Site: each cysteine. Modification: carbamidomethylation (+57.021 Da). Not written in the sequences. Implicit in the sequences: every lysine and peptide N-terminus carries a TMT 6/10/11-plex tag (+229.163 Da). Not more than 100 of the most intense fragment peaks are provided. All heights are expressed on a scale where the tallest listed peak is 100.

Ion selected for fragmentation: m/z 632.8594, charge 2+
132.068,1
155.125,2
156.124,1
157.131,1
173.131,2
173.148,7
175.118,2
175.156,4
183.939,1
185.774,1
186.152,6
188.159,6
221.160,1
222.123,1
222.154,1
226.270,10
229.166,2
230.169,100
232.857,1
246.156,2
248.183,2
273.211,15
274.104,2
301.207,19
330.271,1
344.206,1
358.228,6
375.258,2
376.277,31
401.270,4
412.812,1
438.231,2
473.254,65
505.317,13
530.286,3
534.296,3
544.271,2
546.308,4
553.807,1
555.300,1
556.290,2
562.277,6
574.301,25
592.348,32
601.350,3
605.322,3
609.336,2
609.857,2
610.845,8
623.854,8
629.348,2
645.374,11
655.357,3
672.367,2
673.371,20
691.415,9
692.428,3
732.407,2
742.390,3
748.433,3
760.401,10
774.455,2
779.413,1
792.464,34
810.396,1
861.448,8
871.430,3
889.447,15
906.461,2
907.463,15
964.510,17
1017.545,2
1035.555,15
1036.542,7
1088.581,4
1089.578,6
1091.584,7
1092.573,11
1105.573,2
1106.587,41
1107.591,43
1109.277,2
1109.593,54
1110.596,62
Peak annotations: y1 +K (376.277); y2 +E (505.317); y3 +S (592.348); y4 +V (691.415); y5 +T (792.464); y7 +GD (964.510); b1 +A (301.207); b2 +G (358.228); b3 +D (473.254); b4 +T (574.301); b5 +V (673.371); b6 +S (760.401); b7 +E (889.447); y5-H2O (774.455); b4-H2O (556.290); b5-H2O (655.357); b6-H2O (742.390); b7-H2O (871.430); a1 (273.211); a4 (546.308); a5 (645.374); a6 (732.407); a7 (861.448); precursor-H2O++ (623.854); internal-GDT (274.104); tag ion (230.169)
Top candidate: AGDTVSEK
P(correct): 0.99
Calculated monoisotopic mass: 1263.7076 Da; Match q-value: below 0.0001; Protein match: Telomerase protein component 1 (TEP1, Q99973); Position in protein: 426-433; Precursor neutral mass: 1263.704 Da

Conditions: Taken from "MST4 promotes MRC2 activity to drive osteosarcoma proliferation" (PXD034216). The sample originates from Homo sapiens. Sample details: strain: SaOS-2; material: osteosarcoma cells; tmt mix: MST4 overexpression and empty vector control, three replicates each. enzyme=trypsin. The fragmentation method was HCD, and the measurements were made on Orbitrap Fusion.